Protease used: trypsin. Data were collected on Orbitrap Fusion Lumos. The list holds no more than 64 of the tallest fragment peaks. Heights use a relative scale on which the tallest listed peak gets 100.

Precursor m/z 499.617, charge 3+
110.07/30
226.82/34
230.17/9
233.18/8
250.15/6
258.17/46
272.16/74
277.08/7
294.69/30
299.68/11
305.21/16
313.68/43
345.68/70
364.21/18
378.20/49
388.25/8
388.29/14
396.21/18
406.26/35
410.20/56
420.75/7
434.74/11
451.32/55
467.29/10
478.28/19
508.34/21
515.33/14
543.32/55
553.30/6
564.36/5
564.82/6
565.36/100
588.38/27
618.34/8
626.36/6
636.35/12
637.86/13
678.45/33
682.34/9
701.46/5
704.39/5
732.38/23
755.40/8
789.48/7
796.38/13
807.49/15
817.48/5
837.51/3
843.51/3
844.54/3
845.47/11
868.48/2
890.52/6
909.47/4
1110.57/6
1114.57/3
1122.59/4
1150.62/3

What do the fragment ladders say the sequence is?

Precursor: m/z 499.617; charge: 3+; neutral mass: 1495.829 Da.

Stepping through the y ions from the C-terminus, beginning from water plus a proton (19.018):
y1 451.32: +432.30 = K(+304.21)
y2 508.34: +57.02 = G
y3 565.36: +57.02 = G
y4 678.45: +113.09 = L/I
y5 807.49: +129.04 = E
Last y -> MH+ (whole peptide): 689.35 = a stretch that the mass alone does not identify

b series, N-terminal residue first, counted from a proton (1.007):
b1 406.26: +405.25 = T with the terminal +304.21
b2 543.32: +137.06 = H

Across the two ladders, b 543.32 to the complement of y 807.49: 147.03 = M(+15.99)

Assigned peptide [TMTpro]-THM[Oxidation]ELGGK[TMTpro], theoretical mass 1495.831 Da. These steps cannot tell L from I.

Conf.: 0.99
Peak identities: immonium H (110.07), b2(2+) (272.16), internal-M[Oxidation]E (277.08), cleaved tag (305.21), b3(2+) (345.68), b1 (406.26), b4(2+) (410.20), y1 (451.32), prec-CH4SO(3+) (478.28), y2 (508.34), a2 (515.33), b2 (543.32), y3 (565.36), b3-CH4SO (626.36), y4 (678.45), b4-CH4SO (755.40), y5-H2O (789.48), y5 (807.49), b5-CH4SO (868.48), y6-CH4SO (890.52)